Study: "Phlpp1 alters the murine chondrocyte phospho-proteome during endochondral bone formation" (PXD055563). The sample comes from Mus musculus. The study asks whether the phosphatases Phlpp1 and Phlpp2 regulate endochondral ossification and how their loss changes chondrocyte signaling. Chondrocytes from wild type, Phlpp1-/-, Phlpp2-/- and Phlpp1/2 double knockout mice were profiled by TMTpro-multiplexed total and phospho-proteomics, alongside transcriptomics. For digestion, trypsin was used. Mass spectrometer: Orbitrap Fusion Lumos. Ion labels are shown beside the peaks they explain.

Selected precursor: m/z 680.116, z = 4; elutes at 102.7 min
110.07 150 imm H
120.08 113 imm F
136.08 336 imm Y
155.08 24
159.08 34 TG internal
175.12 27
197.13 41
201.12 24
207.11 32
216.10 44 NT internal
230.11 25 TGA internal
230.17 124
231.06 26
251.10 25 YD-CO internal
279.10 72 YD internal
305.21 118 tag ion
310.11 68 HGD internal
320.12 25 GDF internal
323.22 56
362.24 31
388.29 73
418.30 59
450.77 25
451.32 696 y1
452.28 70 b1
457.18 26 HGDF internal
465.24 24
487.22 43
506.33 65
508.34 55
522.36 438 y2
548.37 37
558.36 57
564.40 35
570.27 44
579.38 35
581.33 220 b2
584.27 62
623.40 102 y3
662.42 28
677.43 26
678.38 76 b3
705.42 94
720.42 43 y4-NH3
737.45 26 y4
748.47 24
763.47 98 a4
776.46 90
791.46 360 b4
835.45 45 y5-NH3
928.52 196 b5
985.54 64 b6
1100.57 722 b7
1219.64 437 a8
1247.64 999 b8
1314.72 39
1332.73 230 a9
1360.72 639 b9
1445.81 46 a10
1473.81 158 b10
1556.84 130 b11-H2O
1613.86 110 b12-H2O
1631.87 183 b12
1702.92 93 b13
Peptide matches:
- [TMTpro]-FEPIHGDFLLTGAYDNTAK[TMTpro]	very strong, 99%
PTMs: a TMTpro tag on the N-terminus and a TMTpro tag on K19
Calculated monoisotopic mass: 2716.4358 Da
Intensity explained: 85%
Backbone bonds with an ion: 16 of 18
From protein: U4/U6 small nuclear ribonucleoprotein Prp4 (Prpf4, Q9DAW6)
Protein's organism: Mus musculus
Residues whose order the peaks leave open: T11-G12, Y14-D15